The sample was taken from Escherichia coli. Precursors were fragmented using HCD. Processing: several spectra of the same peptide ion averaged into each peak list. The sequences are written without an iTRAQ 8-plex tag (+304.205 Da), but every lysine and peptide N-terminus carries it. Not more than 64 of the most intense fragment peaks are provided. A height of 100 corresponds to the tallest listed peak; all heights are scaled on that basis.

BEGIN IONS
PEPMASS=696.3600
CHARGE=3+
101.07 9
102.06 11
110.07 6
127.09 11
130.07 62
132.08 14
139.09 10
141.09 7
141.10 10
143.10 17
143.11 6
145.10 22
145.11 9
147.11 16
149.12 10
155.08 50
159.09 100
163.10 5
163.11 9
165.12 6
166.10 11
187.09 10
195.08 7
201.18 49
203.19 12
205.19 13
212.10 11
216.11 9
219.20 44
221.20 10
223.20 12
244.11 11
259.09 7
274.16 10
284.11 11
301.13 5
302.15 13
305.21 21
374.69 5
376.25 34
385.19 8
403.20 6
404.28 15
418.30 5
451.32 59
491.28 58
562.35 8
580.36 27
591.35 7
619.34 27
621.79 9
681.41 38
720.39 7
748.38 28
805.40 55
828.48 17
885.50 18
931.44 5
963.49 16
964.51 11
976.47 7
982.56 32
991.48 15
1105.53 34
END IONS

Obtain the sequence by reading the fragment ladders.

At charge 3+, a precursor m/z of 696.3600 gives a neutral mass of 2086.058 Da.

y series (read from the C-terminus; start 19.018, water plus a proton):
y1 451.32: +432.30 = K(+304.21)
y2 580.36: +129.04 = E
y3 681.41: +101.05 = T
y4 828.48: +147.07 = F
y5 885.50: +57.02 = G
y6 982.56: +97.06 = P
Gap from the last y ion to MH+: 1104.51 = a gap (residues unknown)

b series, N-terminal end first, starting from the mass of a proton (1.007):
b1 376.25: +375.24 = A with the terminal +304.21
b2 491.28: +115.03 = D
b3 619.34: +128.06 = Q
b4 748.38: +129.04 = E
b5 805.40: +57.02 = G
b6 991.48: +186.08 = W
b7 1105.53: +114.05 = N

The matched peptide reads ADQEGWNPGFTEK and has a calculated mass of 2086.058 Da.

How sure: very strong, 99%
Peak assignments:
* 159.09 = immonium W
* 451.32 = y1
* 491.28 = b2
* 805.40 = b5
* 155.08 = int(PG)
* 681.41 = y3
* 1105.53 = b7
* 376.25 = b1
* 982.56 = y6
* 748.38 = b4
* 619.34 = b3
* 580.36 = y2
* 305.21 = intact tag
* 885.50 = y5
* 828.48 = y4
* 963.49 = a6
* 991.48 = b6
* 302.15 = int(PGF)
* 102.06 = immonium E
* 127.09 = int(PG-CO)
* 212.10 = int(NP)
* 964.51 = a6 iso1
* 244.11 = int(GW)
* 216.11 = int(GW-CO)
* 101.07 = immonium Q
* 562.35 = y2-H2O
* 720.39 = a4
* 591.35 = a3
* 403.20 = int(PGFT)
* 301.13 = int(WN)